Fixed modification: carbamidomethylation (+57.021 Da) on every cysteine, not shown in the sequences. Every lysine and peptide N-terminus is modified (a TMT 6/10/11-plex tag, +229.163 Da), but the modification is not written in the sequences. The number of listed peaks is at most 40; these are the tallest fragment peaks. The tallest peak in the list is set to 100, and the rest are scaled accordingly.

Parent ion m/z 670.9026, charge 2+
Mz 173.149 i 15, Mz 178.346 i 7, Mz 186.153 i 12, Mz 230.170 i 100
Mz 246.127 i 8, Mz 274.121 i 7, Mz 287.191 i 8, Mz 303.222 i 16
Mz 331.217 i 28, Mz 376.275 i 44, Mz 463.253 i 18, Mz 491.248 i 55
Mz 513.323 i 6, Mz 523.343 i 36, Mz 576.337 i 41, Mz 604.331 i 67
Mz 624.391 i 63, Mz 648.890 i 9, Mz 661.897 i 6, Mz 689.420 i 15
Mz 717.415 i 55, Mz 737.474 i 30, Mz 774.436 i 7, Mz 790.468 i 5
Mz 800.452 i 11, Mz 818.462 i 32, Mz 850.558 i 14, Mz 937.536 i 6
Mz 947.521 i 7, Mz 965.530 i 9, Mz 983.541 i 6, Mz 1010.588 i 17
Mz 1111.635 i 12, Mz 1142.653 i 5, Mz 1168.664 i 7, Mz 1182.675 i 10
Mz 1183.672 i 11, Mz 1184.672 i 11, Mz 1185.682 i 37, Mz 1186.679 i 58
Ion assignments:
230.170 whole tag
246.127 internal CL-28
274.121 internal CL
303.222 a1
331.217 b1
376.275 y1
463.253 a2
491.248 b2
523.343 y2
576.337 a3
604.331 b3
624.391 y3
661.897 p-18(2+)
689.420 a4
717.415 b4
737.474 y4
790.468 a5
800.452 b5-18
818.462 b5
850.558 y5
937.536 a6
947.521 b6-18
965.530 b6
1010.588 y6
Assignment: TCLITFK
Confidence: high
Also possible: n/a
Modifications: only the fixed ones; Elemental formula: C56[13C]8H107N11[15N]2O15S; Theoretical neutral mass: 1339.7939 Da; Mass error: -2.5 ppm; Matched intensity: 76%; Bond coverage: 6 of 6; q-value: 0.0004; Measured neutral mass: 1339.791 Da; Stretches of unproven order: none

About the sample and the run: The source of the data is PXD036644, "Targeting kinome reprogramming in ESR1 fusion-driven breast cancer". Species in the dataset: Homo sapiens and Mus musculus. Digestion was done with trypsin. Recorded with HCD fragmentation (instrument: LTQ Orbitrap).